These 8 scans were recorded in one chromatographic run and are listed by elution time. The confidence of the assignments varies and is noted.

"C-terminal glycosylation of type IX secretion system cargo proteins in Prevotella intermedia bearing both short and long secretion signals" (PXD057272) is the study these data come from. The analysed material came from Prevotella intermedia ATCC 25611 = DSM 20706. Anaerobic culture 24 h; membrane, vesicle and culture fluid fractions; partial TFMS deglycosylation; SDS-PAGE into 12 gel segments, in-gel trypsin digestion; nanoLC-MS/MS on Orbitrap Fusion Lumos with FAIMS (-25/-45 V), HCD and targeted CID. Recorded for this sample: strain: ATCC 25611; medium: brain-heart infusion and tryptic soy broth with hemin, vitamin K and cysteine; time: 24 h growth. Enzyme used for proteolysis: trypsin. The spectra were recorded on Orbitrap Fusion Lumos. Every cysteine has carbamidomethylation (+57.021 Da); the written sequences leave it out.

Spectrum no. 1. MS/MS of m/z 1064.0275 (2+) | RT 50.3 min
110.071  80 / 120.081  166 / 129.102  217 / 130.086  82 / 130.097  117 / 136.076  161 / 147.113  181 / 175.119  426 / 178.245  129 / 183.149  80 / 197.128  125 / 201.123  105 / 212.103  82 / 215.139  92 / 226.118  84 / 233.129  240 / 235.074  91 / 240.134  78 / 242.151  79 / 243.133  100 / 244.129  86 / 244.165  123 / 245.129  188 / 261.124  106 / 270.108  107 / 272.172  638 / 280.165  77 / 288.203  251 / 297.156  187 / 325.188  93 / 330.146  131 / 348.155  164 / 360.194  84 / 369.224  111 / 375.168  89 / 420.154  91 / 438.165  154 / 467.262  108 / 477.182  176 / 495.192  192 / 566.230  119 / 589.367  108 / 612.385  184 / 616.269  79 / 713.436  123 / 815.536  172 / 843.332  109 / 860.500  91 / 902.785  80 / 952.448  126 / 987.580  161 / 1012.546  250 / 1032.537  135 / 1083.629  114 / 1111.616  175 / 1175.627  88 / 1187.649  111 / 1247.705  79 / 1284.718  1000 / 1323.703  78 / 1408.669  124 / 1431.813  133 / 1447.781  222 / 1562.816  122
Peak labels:
mz,ion
175.119,y1 +R
589.367,y5
815.536,y7 +II
987.580,y9 +GD
1284.718,y12 +PAE
1447.781,y13 +Y
261.124,b2 +[Delta:H(2)C(2)]-AY
348.155,b3 +S
495.192,b4 +M[Oxidation]
566.230,b5 +A
843.332,b7 +NY
330.146,b3-H2O
477.182,b4-H2O
616.269,b6-CH4SO
233.129,a2
375.168,internal-NYP
420.154,internal-SM[Oxidation]AN
136.076,Y immonium
Shortlist: {"[Delta:H(2)C(2)]-AYSM[Oxidation]ANYPAEGDIITLTVR": "probable"}

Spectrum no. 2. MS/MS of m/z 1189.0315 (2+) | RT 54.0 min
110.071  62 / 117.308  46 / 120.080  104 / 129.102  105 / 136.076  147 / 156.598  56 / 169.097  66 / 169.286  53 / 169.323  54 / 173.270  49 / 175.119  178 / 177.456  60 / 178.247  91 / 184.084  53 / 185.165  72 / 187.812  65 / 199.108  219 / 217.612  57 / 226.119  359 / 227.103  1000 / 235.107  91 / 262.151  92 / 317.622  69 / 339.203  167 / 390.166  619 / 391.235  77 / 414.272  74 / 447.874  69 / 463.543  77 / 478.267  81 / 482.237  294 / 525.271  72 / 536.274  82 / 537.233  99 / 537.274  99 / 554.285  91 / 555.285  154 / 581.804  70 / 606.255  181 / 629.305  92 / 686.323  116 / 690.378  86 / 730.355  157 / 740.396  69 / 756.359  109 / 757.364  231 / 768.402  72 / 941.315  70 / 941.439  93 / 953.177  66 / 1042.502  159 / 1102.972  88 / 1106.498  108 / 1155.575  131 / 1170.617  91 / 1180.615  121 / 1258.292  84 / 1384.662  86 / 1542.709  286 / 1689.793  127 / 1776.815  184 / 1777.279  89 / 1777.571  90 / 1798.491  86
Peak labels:
mz,ion
175.119,y1 +R
262.151,y2 +S
482.237,y4 +GY
629.305,y5 +F
730.355,y6 +T
1106.498,y9 +TQM[Oxidation]
227.103,b2 +[Delta:H(2)C(2)]-AE
390.166,b3 +Y
537.233,b4 +F
1042.502,y9-CH4SO
1155.575,y10-CH4SO
1689.793,y15-CH4SO
1776.815,y16-CH4SO
606.255,b5-H2O
199.108,a2
120.080,F immonium
136.076,Y immonium
Shortlist: {"[Delta:H(2)C(2)]-AEYFSFGTNDLTQM[Oxidation]TFGYSR": "uncertain"}

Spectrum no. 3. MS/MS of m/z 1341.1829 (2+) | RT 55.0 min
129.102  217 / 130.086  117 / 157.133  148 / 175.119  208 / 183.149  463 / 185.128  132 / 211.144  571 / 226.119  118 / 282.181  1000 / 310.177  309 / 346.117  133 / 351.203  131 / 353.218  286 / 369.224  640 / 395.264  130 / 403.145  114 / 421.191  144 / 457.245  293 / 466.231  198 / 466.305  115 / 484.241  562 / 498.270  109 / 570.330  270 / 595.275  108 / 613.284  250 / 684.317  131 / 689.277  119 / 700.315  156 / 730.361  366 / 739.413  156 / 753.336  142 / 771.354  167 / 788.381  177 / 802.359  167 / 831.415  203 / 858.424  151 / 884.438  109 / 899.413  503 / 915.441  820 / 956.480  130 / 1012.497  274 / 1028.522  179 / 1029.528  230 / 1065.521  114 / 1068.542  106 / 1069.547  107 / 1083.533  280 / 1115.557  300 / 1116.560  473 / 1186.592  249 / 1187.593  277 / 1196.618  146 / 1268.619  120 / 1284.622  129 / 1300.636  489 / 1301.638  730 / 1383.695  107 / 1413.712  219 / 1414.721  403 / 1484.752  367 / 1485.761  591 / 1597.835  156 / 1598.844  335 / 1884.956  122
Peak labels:
mz,ion
310.177,y2 +YK
457.245,y3 +F
570.330,y4 +L
730.361,y5 +C
858.424,y6 +Q
915.441,y7 +G
1028.522,y8 +I
1115.557,y9 +S
1186.592,y10 +A
1300.636,y11 +N
1413.712,y12 +I
1484.752,y13 +A
1597.835,y14 +I
185.128,b2 +AL
282.181,b3 +P
395.264,b4 +L
466.305,b5 +A
884.438,b9
1083.533,b11 +AQ
1196.618,b12 +I
129.102,y1-H2O
130.086,y1-NH3
1065.521,b11-H2O
157.133,a2
346.117,internal-GQC
403.145,internal-ASDE
421.191,internal-CLF
484.241,internal-PLASD
613.284,internal-PLASDE
1029.528,y8 M+1
1116.560,y9 M+1
1187.593,y10 M+1
1301.638,y11 M+1
1414.721,y12 M+1
1485.761,y13 M+1
1598.844,y14 M+1
Shortlist: {"ALPLASDESAQIAINASIGQCLFYK picked at isotope +1": "uncertain", "ALPLASDESAQIAIN[Deamidated]ASIGQCLFYK": "outside chance"}
The extra dalton could be deamidation or an isotope peak.

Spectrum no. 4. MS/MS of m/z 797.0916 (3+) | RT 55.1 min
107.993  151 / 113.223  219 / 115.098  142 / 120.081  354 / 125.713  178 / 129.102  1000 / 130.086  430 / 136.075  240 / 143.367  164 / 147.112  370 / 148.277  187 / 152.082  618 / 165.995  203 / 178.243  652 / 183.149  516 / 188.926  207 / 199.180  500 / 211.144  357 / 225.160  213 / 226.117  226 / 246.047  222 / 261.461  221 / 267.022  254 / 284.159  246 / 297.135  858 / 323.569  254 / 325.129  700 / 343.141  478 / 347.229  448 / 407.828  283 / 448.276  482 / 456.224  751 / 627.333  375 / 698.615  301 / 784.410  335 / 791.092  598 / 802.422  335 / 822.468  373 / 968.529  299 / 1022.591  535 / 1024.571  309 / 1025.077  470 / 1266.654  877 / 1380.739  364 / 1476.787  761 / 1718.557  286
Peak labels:
mz,ion
147.112,y1 +K
347.229,y3 +SI
448.276,y4 +T
822.468,y7 +NFL
1022.591,y9 +SL
1266.654,y11 +ED
1476.787,y13 +PL
343.141,b2 +[Acetyl]-HY
456.224,b3 +I
784.410,b13++
129.102,y1-H2O
130.086,y1-NH3
325.129,b2-H2O
152.082,a1
791.092,parent-H2O+++
183.149,internal-PL-CO
211.144,internal-PL
120.081,F immonium
136.075,Y immonium
Shortlist: {"[Acetyl]-HYIITDKPLEDSLNFLTSIK": "uncertain"}

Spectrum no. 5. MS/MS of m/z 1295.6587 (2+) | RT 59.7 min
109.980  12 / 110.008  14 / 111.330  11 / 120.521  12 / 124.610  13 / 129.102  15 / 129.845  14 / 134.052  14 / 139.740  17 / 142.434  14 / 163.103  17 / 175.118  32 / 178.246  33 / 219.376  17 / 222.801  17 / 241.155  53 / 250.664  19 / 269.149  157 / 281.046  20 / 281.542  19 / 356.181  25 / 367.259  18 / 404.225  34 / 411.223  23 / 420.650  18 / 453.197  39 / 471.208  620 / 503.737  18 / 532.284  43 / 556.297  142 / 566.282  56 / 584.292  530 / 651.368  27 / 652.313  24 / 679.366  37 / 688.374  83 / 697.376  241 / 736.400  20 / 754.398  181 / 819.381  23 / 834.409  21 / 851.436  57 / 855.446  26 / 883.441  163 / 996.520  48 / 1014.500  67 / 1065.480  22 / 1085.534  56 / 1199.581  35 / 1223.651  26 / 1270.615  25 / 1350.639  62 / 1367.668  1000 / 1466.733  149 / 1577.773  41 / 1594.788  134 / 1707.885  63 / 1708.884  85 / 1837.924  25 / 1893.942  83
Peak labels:
mz,ion
175.118,y1 +R
404.225,y3 +TQ
532.284,y4 +Q
688.374,y6 +GV
851.436,y7 +Y
1014.500,y8 +Y
1085.534,y9 +A
1199.581,y10 +N
1270.615,y11 +A
1367.668,y12 +P
1466.733,y13 +V
1594.788,y14 +Q
1707.885,y15 +L
1893.942,y17 +GE
269.149,b2 +[Delta:H(2)C(2)]-IE
356.181,b3 +S
471.208,b4 +D
584.292,b5 +L
697.376,b6 +L
754.398,b7 +G
883.441,b8 +E
996.520,b9 +L
1223.651,b11 +QV
834.409,y7-NH3
1350.639,y12-NH3
1577.773,y14-NH3
453.197,b4-H2O
566.282,b5-H2O
679.366,b6-H2O
241.155,a2
556.297,a5
855.446,a8
1708.884,y15 M+1
Shortlist: {"[Delta:H(2)C(2)]-IESDLLGELQVPANAYYGVQTQR": "probable"}

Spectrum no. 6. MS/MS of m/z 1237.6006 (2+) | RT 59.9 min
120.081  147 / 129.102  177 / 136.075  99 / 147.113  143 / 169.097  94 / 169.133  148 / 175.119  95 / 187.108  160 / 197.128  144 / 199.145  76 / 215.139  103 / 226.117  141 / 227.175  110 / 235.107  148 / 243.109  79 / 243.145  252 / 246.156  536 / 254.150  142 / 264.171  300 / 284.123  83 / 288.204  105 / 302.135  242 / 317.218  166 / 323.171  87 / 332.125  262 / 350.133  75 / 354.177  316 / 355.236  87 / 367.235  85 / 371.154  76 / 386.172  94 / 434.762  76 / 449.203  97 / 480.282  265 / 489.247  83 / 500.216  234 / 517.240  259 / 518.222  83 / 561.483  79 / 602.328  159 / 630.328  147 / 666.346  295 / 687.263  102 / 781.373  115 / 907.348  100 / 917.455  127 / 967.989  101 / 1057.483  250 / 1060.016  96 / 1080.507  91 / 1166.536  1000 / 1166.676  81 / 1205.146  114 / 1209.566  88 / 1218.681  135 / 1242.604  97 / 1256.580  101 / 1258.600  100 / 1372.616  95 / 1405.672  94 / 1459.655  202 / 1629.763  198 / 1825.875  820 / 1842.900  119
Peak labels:
mz,ion
175.119,y1 +R
246.156,y2 +A
602.328,y5 +QLD
917.455,y8 +AN[Ammonia-loss]F
1080.507,y9 +Y
1372.616,y11 +YE
1459.655,y12 +S
1629.763,y14 +GL
1825.875,y16 +PV
187.108,b2 +SV
302.135,b3 +D
449.203,b4 +F
169.097,b2-H2O
284.123,b3-H2O
518.222,b5-H2O
254.150,internal-PVG
332.125,internal-YAN[Ammonia-loss]
350.133,internal-DFS
367.235,internal-IPVG
120.081,F immonium
136.075,Y immonium
Shortlist: {"SVDFSIPVGLSYEYAN[Ammonia-loss]FQLDAR": "favoured"}

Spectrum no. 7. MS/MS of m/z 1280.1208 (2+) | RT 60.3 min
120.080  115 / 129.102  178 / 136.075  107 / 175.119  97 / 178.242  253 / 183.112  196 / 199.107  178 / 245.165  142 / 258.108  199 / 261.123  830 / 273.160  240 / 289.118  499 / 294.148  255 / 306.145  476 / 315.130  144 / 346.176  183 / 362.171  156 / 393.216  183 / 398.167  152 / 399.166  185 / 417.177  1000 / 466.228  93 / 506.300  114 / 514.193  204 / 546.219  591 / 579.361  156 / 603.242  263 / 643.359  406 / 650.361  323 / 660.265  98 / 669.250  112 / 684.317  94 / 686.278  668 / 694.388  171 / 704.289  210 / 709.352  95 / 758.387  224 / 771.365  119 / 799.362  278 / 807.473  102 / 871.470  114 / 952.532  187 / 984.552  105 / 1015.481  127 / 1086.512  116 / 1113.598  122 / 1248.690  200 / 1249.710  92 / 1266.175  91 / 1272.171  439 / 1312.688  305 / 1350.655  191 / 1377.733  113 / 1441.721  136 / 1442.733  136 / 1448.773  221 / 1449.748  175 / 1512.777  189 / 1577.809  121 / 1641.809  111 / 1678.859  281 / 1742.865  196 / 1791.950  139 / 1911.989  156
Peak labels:
mz,ion
294.148,y2 +M[Oxidation]K
393.216,y3 +V
506.300,y4 +I
643.359,y5 +H
758.387,y6 +D
871.470,y7 +I
984.552,y8 +L
1113.598,y9 +E
1312.688,y11 +AQ
1512.777,y13 +AE
1641.809,y14 +E
1742.865,y15 +T
289.118,b2 +[Delta:H(2)C(2)]-DF
417.177,b3 +Q
546.219,b4 +E
603.242,b5 +G
704.289,b6 +T
129.102,y1-H2O
579.361,y5-CH4SO
694.388,y6-CH4SO
807.473,y7-CH4SO
1248.690,y11-CH4SO
1377.733,y12-CH4SO
1448.773,y13-CH4SO
1577.809,y14-CH4SO
1678.859,y15-CH4SO
1791.950,y16-CH4SO
399.166,b3-H2O
686.278,b6-H2O
799.362,b7-H2O
261.123,a2
258.108,internal-QE
315.130,internal-QEG
120.080,F immonium
Shortlist: {"[Delta:H(2)C(2)]-DFQEGTLTEAEAQELIDHIVM[Oxidation]K": "probable"}

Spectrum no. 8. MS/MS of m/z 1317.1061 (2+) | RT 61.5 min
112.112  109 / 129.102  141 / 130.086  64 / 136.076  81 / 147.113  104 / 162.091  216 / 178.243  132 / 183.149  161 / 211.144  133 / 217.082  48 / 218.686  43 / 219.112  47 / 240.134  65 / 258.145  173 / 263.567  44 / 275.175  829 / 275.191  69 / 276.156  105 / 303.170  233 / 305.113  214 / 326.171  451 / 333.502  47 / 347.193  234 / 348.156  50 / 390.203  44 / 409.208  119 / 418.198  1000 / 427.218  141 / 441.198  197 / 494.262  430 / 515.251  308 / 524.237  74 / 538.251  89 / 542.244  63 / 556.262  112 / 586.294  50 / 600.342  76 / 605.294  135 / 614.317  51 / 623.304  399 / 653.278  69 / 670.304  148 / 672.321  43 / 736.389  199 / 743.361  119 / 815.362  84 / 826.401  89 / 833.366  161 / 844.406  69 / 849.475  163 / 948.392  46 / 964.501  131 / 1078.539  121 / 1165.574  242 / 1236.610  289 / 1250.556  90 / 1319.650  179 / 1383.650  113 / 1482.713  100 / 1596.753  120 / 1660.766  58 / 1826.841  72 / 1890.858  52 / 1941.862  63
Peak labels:
mz,ion
147.113,y1 +K
276.156,y2 +E
347.193,y3 +A
494.262,y4 +F
623.304,y5 +E
736.389,y6 +L
849.475,y7 +L
964.501,y8 +D
1078.539,y9 +N
1165.574,y10 +S
1236.610,y11 +A
1383.650,y12 +M[Oxidation]
1660.766,y14 +NY
1890.858,y16 +TE
303.170,b2 +[Delta:H(2)C(2)]-LY
418.198,b3 +D
515.251,b4 +P
743.361,b6 +LD
844.406,b7 +T
1250.556,b10 +ENY
129.102,y1-H2O
130.086,y1-NH3
258.145,y2-H2O
605.294,y5-H2O
1319.650,y12-CH4SO
1482.713,y13-CH4SO
1596.753,y14-CH4SO
1826.841,y16-CH4SO
1941.862,y17-CH4SO
826.401,b7-H2O
112.112,a1
275.175,a2
390.203,a3
183.149,internal-PL-CO
211.144,internal-PL
217.082,internal-DT
219.112,internal-FA
326.171,internal-DPL
348.156,internal-EFA
427.218,internal-PLDT
441.198,internal-DPLD
556.262,internal-PLDTE
670.304,internal-PLDTEN
136.076,Y immonium
Shortlist: {"[Delta:H(2)C(2)]-LYDPLDTENYM[Oxidation]ASNDLLEFAEK": "probable"}